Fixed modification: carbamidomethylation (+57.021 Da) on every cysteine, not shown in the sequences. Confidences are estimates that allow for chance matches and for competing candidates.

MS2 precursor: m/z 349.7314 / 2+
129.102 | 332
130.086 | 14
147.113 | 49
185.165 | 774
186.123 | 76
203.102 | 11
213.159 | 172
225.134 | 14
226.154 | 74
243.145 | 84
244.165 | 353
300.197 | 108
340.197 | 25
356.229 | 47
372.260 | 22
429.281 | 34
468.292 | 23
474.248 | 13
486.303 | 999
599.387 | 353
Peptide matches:
1. VLGGKPK, probability 0.99
PTMs: none
Calculated monoisotopic mass: 697.4487 Da
Mass error: -0.6 ppm
Observed mass: 697.448 Da
Order taken from the database: none
Fragment ions:
m/z 147.113: y1 +K
m/z 244.165: y2 +P
m/z 372.260: y3 +K
m/z 429.281: y4 +G
m/z 486.303: y5 +G
m/z 599.387: y6 +L
m/z 300.197: y6^2
m/z 213.159: b2 +VL
m/z 129.102: y1-H2O
m/z 130.086: y1-NH3
m/z 226.154: y2-H2O
m/z 185.165: a2
m/z 186.123: GK internal
m/z 243.145: GGK internal
m/z 340.197: GGKP internal
m/z 356.229: LGGK internal

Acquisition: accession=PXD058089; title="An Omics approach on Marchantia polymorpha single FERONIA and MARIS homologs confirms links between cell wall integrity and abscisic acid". Organism of origin: Marchantia polymorpha. Thalli with rhizoids ground, urea/DTT extraction, chloroform-methanol precipitation, trypsin digest; pooled library SCX StageTip fractionation; EASY-nLC 1200 C18 nanoLC, Q Exactive Plus, data-dependent Top15 HCD. Conditions of this sample: run type: fraction series; material: thallus with rhizoids; pooled conditions: Tak-1, Tak-2, Mpfer-1, Mpmri-1; extract: strong cation exchange fractionation; fraction: SCX fraction 8. The peptides come from proteins digested with trypsin. For these measurements the instrument was Q Exactive Plus and fragmentation was done by HCD.